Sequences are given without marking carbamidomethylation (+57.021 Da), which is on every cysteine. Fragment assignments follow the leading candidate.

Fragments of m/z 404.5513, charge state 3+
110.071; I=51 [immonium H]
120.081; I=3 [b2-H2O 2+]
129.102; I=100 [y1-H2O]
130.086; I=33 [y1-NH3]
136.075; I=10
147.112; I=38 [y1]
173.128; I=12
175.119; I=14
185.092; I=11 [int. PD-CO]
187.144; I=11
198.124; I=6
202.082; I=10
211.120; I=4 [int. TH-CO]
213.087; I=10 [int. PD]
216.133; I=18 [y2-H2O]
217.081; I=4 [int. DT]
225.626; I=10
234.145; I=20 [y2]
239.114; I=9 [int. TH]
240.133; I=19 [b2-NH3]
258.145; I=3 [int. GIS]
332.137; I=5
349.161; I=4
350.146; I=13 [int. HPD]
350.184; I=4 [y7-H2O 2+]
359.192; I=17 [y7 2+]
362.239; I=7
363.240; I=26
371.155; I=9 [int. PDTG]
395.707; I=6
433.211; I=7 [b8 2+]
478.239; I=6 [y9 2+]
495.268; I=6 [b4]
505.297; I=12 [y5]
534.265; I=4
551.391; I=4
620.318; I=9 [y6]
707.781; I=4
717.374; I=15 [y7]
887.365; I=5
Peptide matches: {"KQTHPDTGISK": "99%"}
Modified residues: none
Elemental formula: C51H86N16O18
Error: +1.2 ppm
Bonds covered: 7 of 10
Precursor neutral mass: 1210.632 Da
Residues whose order the peaks leave open: K1-Q2, T3-H4, T7-G8

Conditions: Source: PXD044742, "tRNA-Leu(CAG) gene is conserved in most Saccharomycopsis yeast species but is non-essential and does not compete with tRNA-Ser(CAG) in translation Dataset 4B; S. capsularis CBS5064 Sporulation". Sample origin: Saccharomycopsis capsularis. The peptides come from proteins digested with trypsin. Mass spectrometer used: Q Exactive. These are deconvoluted peaks, so an ion of higher charge, the precursor included, can appear at its 1+ m/z.